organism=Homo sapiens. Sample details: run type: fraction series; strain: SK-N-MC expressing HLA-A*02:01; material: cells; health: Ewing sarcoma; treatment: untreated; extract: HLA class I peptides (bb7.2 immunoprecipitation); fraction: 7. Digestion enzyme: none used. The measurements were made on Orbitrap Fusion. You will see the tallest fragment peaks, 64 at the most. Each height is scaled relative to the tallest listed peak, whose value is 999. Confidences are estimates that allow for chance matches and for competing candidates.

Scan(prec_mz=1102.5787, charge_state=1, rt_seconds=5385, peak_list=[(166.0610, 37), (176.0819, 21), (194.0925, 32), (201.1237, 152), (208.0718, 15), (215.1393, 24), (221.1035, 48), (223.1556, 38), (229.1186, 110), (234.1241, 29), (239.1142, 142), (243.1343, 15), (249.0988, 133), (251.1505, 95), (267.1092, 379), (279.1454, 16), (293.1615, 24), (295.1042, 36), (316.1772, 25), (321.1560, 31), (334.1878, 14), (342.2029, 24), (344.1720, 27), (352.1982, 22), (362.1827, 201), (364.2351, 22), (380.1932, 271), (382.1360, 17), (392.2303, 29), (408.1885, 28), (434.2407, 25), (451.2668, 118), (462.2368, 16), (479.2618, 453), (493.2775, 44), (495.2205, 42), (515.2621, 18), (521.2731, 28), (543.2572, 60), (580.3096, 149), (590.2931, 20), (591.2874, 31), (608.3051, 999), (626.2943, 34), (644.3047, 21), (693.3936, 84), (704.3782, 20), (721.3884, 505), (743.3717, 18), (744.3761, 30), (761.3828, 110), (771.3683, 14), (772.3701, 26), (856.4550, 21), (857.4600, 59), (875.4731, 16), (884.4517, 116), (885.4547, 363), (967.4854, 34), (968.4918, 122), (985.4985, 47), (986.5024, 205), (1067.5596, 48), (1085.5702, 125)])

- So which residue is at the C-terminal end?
  Valine, written V.

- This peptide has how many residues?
  Length: 9 residues.

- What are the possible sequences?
  DLIHEIYTV
Match confidence: very strong, 99%

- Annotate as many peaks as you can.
  a2 (201.12) | int(EI-CO) (215.14) | int(IH-CO) (223.16) | b2 (229.12) | int(HE-CO) (239.11) | int(EI) (243.13) | int(HE-H2O) (249.10) | int(IH) (251.15) | int(HE) (267.11) | b3 (342.20) | int(IHE-H2O) (362.18) | int(LIH) (364.24) | int(IHE) (380.19) | a4 (451.27) | b4 (479.26) | int(LIHE) (493.28) | int(HEIY) (543.26) | a5 (580.31) | b5-H2O (590.29) | b5 (608.31) | a6 (693.39) | b6 (721.39) | y6-H2O (743.37) | y6 (761.38) | y7-H2O (856.46) | b7 (884.45) | b8-H2O (967.49) | b8 (985.50)

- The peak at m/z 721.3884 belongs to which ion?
  The identity of the m/z 721.3884 peak is b6: the first 6 residues (DLIHEI), charge 1+.

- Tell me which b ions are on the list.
  b2, b3, b4, b5, b6, b7 and b8.

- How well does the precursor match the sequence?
  Compared with the calculated m/z (1102.5779), the error amounts to +0.7 ppm.